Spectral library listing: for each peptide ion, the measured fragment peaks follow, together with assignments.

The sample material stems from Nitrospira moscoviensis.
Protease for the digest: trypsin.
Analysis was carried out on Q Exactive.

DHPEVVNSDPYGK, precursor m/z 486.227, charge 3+
* 102.055|19.9% (Imm-E)
* 102.966|8.8%
* 110.071|19.3% (Imm-H)
* 115.086|14.5%
* 118.684|10.2%
* 120.080|9.5%
* 128.094|86.0%
* 129.102|100.0% (y1-18)
* 130.065|13.1%
* 130.086|35.1% (y1-17)
* 136.075|21.6% (Imm-Y)
* 141.065|11.8%
* 143.118|15.1%
* 147.113|31.1% (y1)
* 153.576|10.3%
* 156.089|33.8%
* 159.076|13.6%
* 159.112|11.1%
* 171.112|24.0%
* 175.118|40.2%
* 186.123|12.6% (y2-18)
* 187.071|19.8%
* 187.143|9.8%
* 197.127|18.4%
* 199.107|11.2%
* 201.123|14.3%
* 203.066|10.4%
* 204.133|51.2% (y2)
* 209.038|14.6%
* 215.138|76.6%
* 227.102|22.6%
* 228.133|22.9%
* 233.128|21.4%
* 237.415|8.8%
* 240.448|9.8%
* 243.133|65.8%
* 244.164|13.2%
* 253.092|63.4% (b2)
* 260.195|11.4%
* 301.026|9.9%
* 326.170|36.9% (int PEV)
* 367.195|21.4% (y3)
* 390.193|10.6%
* 457.545|10.7%
* 464.250|73.5% (y4)
* 479.186|44.6% (b4)
* 536.259|28.8%
* 550.262|14.3% (a5)
* 578.255|48.6% (b5)
* 616.300|19.9%
* 650.955|10.3%
* 659.286|15.3%
* 666.309|11.5% (y6)
* 729.379|33.6%
* 836.172|14.7%
* 967.660|13.7%
Est. probability: 0.99

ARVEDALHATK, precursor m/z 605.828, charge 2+
* 84.081|16.0% (Imm-K-17)
* 86.096|13.8% (Imm-L/I)
* 92.910|12.4%
* 96.945|11.2%
* 110.071|100.0% (Imm-H)
* 120.080|14.2%
* 129.102|53.9% (y1-18)
* 130.085|17.1% (y1-17)
* 142.739|8.5%
* 147.112|38.7% (y1)
* 175.118|42.0%
* 185.128|10.6%
* 229.127|17.3%
* 248.157|15.4% (y2)
* 284.159|9.1%
* 287.173|8.2%
* 290.114|10.8%
* 294.176|33.5%
* 312.153|60.1%
* 313.184|14.8%
* 319.197|20.0% (y3)
* 351.197|22.6%
* 357.633|9.0%
* 387.194|11.5%
* 422.232|34.8%
* 432.254|9.0%
* 446.736|43.7% (b8^2+)
* 446.783|14.5%
* 447.229|24.0%
* 470.376|9.8%
* 476.693|8.8%
* 482.243|18.7% (b9^2+)
* 532.766|9.8% (b10^2+)
* 571.272|10.5% (b5)
* 576.742|9.9%
* 588.284|13.8%
* 598.340|13.4%
* 749.610|10.8%
* 755.400|56.9% (b7)
* 761.931|8.6%
* 892.436|18.2%
Est. probability: 0.99

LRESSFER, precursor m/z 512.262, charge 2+
* 72.081|18.2%
* 72.469|27.6%
* 75.256|4.8%
* 77.870|4.5%
* 84.081|16.0%
* 86.097|73.2% (Imm-L/I)
* 102.055|13.4% (Imm-E)
* 110.071|8.3%
* 112.086|22.4% (Imm-R-17)
* 113.071|8.0%
* 115.086|13.0%
* 116.070|18.9%
* 117.102|9.0%
* 117.584|5.6%
* 117.644|3.9%
* 118.646|4.3%
* 120.080|16.9% (Imm-F)
* 129.102|13.2%
* 130.086|6.5%
* 147.112|11.1%
* 153.582|5.2%
* 156.113|7.4%
* 158.092|13.0% (y1-17)
* 168.076|5.8%
* 172.005|4.7%
* 175.118|100.0% (y1)
* 181.097|4.6%
* 189.662|4.5%
* 211.144|7.5%
* 226.118|7.4%
* 230.124|4.8%
* 253.164|35.6% (b2-17)
* 265.379|5.1%
* 269.124|7.2%
* 270.192|13.0% (b2)
* 303.097|5.0%
* 346.691|7.0%
* 383.710|5.1%
* 385.434|5.8%
* 447.209|17.8% (y7-17^2+)
* 451.228|5.6% (y3)
* 455.716|5.1% (y7^2+)
* 483.341|8.1%
* 503.258|10.2% (precursor-18^2+)
* 503.751|17.9% (precursor-17^2+)
* 573.292|11.2% (b5)
* 625.291|19.3% (y5)
* 692.370|9.6% (a6)
* 720.365|19.4% (b6)
* 736.312|9.8% (y6-18)
* 737.346|5.4%
* 754.331|29.1% (y6)
* 821.406|20.1% (a7)
* 849.402|18.6% (b7)
* 867.415|9.0%
* 893.401|18.5% (y7-17)
* 991.454|5.7%
Est. probability: 0.99

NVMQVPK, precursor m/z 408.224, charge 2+
* 61.011|2.1%
* 70.029|2.4%
* 70.066|25.8% (Imm-P)
* 72.081|54.2% (Imm-V)
* 72.202|5.4%
* 82.029|2.3%
* 84.045|3.1% (Imm-Q-17)
* 84.081|15.3% (Imm-K-17)
* 86.097|11.6%
* 87.055|16.5% (a1)
* 88.039|60.6%
* 99.091|1.1%
* 101.071|4.5% (Imm-Q)
* 101.107|3.2% (Imm-K)
* 102.055|1.5%
* 104.053|17.1% (Imm-M)
* 104.060|1.5%
* 106.049|1.4%
* 110.071|3.4%
* 112.076|2.6%
* 112.087|1.3%
* 115.050|1.0%
* 116.070|1.4%
* 120.080|7.3%
* 127.086|14.1%
* 129.102|17.5% (y1-18)
* 130.086|4.6% (y1-17)
* 136.075|11.1%
* 141.091|1.5%
* 141.102|21.3%
* 147.112|16.3% (y1)
* 149.074|3.7%
* 152.070|1.3%
* 155.116|1.8%
* 169.096|25.7%
* 169.133|1.7% (int VP-28)
* 173.127|1.2%
* 175.118|3.6%
* 182.129|1.1%
* 183.112|1.4%
* 186.123|100.0% (a2)
* 187.142|1.6%
* 193.096|2.6%
* 197.092|1.5% (b2-17)
* 197.127|1.3% (int VP)
* 200.138|3.3% (int QV-28)
* 203.121|2.7% (int VM-28)
* 207.112|4.6%
* 210.123|2.1%
* 214.118|15.2% (b2)
* 215.139|1.0%
* 218.150|1.0%
* 226.154|15.4% (y2-18)
* 227.137|1.4% (y2-17)
* 228.133|2.3% (int QV)
* 231.115|1.2% (int VM)
* 235.105|1.6%
* 238.117|1.5%
* 241.099|1.5%
* 243.078|2.0%
* 244.164|99.7% (y2)
* 255.622|1.0%
* 260.105|39.0% (int MQ)
* 268.147|1.3%
* 269.636|1.2%
* 283.110|2.3%
* 286.120|2.1%
* 293.094|1.3%
* 301.670|1.5% (y5^2+)
* 311.104|11.1%
* 341.160|1.3%
* 343.232|13.0% (y3)
* 345.157|1.4% (b3)
* 347.183|1.4%
* 353.215|1.9%
* 356.196|4.3%
* 359.174|12.4% (int VMQ)
* 368.194|1.5%
* 369.158|6.4%
* 370.193|1.9%
* 375.178|3.1%
* 391.199|3.8%
* 400.184|1.3%
* 436.255|1.2%
* 439.163|1.6%
* 453.278|1.8% (y4-18)
* 454.264|9.3% (y4-17)
* 461.228|1.1%
* 468.225|3.5%
* 471.292|6.0% (y4)
* 538.233|1.7%
* 602.331|12.8% (y5)
* 612.307|1.2%
* 711.387|5.0%
Est. probability: 0.99

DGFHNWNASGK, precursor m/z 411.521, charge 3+
* 86.097|31.5%
* 87.056|23.8% (Imm-N)
* 88.040|47.0% (a1)
* 98.024|8.5%
* 101.072|8.4%
* 101.108|6.2% (Imm-K)
* 104.054|16.6%
* 110.072|92.9% (Imm-H)
* 115.051|4.6%
* 120.081|48.7% (Imm-F)
* 127.051|12.9%
* 129.103|78.4% (y1-18)
* 130.066|100.0%
* 130.087|32.1% (y1-17)
* 132.082|9.5%
* 136.076|4.8%
* 141.066|4.5% (int AS-18)
* 141.103|3.8%
* 145.061|22.5% (a2)
* 147.113|42.2% (y1)
* 155.094|4.2%
* 158.093|4.4% (int NA-28)
* 159.078|4.0% (int AS)
* 159.092|46.4% (Imm-W)
* 166.062|3.8%
* 169.061|4.1%
* 169.077|4.8%
* 170.060|15.0%
* 173.056|11.8% (b2)
* 175.119|14.0%
* 177.103|9.6%
* 185.104|5.5%
* 186.088|7.1% (int NA)
* 186.124|22.2% (y2-18)
* 187.088|4.1%
* 187.108|6.3% (y2-17)
* 187.145|3.4%
* 195.100|5.3%
* 204.135|62.0% (y2)
* 210.125|4.1%
* 211.095|32.0%
* 215.083|3.4%
* 221.602|7.1%
* 223.094|4.7%
* 225.051|6.5%
* 225.074|16.2%
* 239.083|4.2%
* 243.109|3.5%
* 251.089|4.6%
* 252.110|23.6% (int HN)
* 255.108|4.9%
* 257.091|5.0%
* 257.139|6.8% (int FH-28)
* 268.109|7.7%
* 272.172|10.0%
* 274.120|4.4%
* 276.625|3.9%
* 284.103|4.0%
* 285.135|21.7% (int FH)
* 290.149|7.3%
* 291.167|60.9% (y3)
* 301.129|4.0% (int NW)
* 318.121|3.6%
* 324.146|7.3%
* 326.183|3.3%
* 326.636|4.4%
* 342.156|6.9% (int GFH)
* 344.195|6.0% (y4-18)
* 347.641|10.1%
* 356.154|5.7%
* 356.650|6.1%
* 362.204|42.0% (y4)
* 365.158|5.9%
* 389.877|3.9%
* 399.177|6.4% (int FHN)
* 419.241|5.1%
* 422.146|4.9%
* 425.743|4.4%
* 429.189|6.0%
* 435.201|3.4%
* 439.174|4.6% (b4-18)
* 447.235|9.2%
* 448.701|5.5% (y8-17^2+)
* 456.200|7.0% (int GFHN)
* 457.176|8.3%
* 459.221|16.3% (y5-17)
* 476.247|15.8% (y5)
* 490.278|6.8%
* 497.282|4.1%
* 518.273|10.3%
* 526.206|4.1%
* 536.190|5.0%
* 537.327|3.5%
* 553.217|4.3% (b5-18)
* 569.268|4.3%
* 571.227|8.9% (b5)
* 638.378|7.9%
* 645.296|3.4% (y6-17)
* 759.339|3.3% (y7-17)
* 776.370|4.9% (y7)
Est. probability: 0.99

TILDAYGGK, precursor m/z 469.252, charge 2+
* 70.066|20.6%
* 72.081|19.4%
* 74.060|8.9% (a1)
* 77.068|1.2%
* 84.045|6.7%
* 84.081|25.3% (Imm-K-17)
* 86.097|60.6% (Imm-L/I)
* 87.055|1.8%
* 88.040|1.4% (Imm-D)
* 89.060|1.6%
* 91.972|1.2%
* 92.911|1.9%
* 101.071|13.1%
* 102.055|4.5%
* 104.053|1.6%
* 104.530|1.3%
* 110.071|8.5%
* 112.087|4.4%
* 115.087|4.1%
* 120.080|9.7%
* 126.091|1.8%
* 129.065|1.7%
* 129.102|29.3% (y1-18)
* 130.064|3.4%
* 130.086|7.0% (y1-17)
* 132.080|1.7%
* 136.075|35.4% (Imm-Y)
* 138.055|1.4%
* 140.081|1.6%
* 141.065|11.2%
* 141.102|1.4%
* 142.122|4.9%
* 143.117|6.4%
* 147.112|13.1% (y1)
* 155.080|1.5%
* 157.133|2.1%
* 158.093|3.8%
* 159.076|10.9%
* 159.091|5.5%
* 170.059|8.9%
* 171.112|2.4%
* 173.091|1.5%
* 173.127|2.9%
* 175.118|17.2%
* 183.112|2.5%
* 183.148|1.3%
* 185.128|3.0%
* 185.165|1.8%
* 186.122|2.9% (y2-18)
* 187.071|17.2%
* 187.087|2.2%
* 187.143|100.0% (a2)
* 199.179|3.3%
* 201.085|1.5%
* 201.123|3.9% (int LD-28)
* 204.133|6.7% (y2)
* 207.112|6.9% (int AY-28)
* 212.101|2.2%
* 215.138|12.1% (b2)
* 216.100|1.5%
* 219.148|2.2%
* 221.089|1.8% (int YG)
* 229.118|4.3% (int LD)
* 235.106|3.8% (int AY)
* 243.112|1.4%
* 243.134|5.5%
* 246.123|1.9%
* 255.145|10.0%
* 258.107|9.7%
* 260.196|4.2%
* 261.154|18.4% (y3)
* 267.296|1.5%
* 272.170|10.5%
* 283.141|3.0%
* 286.141|1.4%
* 292.129|1.5% (int AYG)
* 300.155|5.9% (int LDA)
* 301.026|1.4%
* 311.137|2.2%
* 320.830|1.5%
* 370.929|1.5%
* 371.238|7.2%
* 375.160|1.7%
* 424.217|8.9% (y4)
* 431.685|2.1%
* 455.190|1.7%
* 495.251|9.6% (y5)
* 496.262|2.4%
* 518.307|25.2%
* 544.757|2.4%
* 610.284|7.8% (y6)
* 635.306|1.4%
* 681.368|12.0%
* 723.363|17.0% (y7)
* 752.404|7.3%
* 836.202|2.5%
Est. probability: 0.99